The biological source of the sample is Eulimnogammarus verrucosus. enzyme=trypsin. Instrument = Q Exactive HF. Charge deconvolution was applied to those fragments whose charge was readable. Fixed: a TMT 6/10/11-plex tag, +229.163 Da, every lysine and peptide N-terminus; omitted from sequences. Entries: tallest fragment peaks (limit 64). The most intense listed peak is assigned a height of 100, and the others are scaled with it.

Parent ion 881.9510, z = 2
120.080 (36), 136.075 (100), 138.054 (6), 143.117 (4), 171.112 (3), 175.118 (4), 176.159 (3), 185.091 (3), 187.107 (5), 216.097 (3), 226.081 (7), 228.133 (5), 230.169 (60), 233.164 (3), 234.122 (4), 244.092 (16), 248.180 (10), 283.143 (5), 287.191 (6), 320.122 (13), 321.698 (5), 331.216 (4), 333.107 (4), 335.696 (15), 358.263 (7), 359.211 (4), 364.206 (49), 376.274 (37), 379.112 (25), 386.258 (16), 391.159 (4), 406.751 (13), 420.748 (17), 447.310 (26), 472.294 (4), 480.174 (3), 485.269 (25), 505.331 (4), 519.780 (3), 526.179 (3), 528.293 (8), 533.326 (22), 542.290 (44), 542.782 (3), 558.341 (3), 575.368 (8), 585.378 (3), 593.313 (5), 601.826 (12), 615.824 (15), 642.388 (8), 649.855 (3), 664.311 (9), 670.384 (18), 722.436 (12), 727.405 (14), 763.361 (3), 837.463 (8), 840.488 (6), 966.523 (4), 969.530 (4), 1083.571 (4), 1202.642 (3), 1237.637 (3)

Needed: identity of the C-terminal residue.
Residue: serine (S).

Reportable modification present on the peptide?
The answer is no.

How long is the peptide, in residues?
14 amino acid residues.

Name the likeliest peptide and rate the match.
GVFHGLENFINEAS (confidence 90%)

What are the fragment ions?
120.080 = immonium F, 230.169 = whole tag, 287.191 = b1, 358.263 = a2, 386.258 = b2, 391.159 = internal-ENF, 485.269 = b7(2+), 505.331 = a3, 533.326 = b3, 542.290 = b8(2+), 615.824 = b9(2+), 642.388 = a4, 670.384 = b4, 727.405 = b5, 840.488 = b6, 969.530 = b7, 1083.571 = b8

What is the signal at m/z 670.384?
The ion at m/z 670.384 is b4, corresponding to the first 4 residues (GVFH), charge 1+.

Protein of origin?
glutamate dehydrogenase [NAD(P)(+)] (A0A289YHG5), residues 264 to 277.

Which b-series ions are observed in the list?
b1, b2, b3, b4, b5, b6, b7, b8 and b9.

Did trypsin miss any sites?
It has none.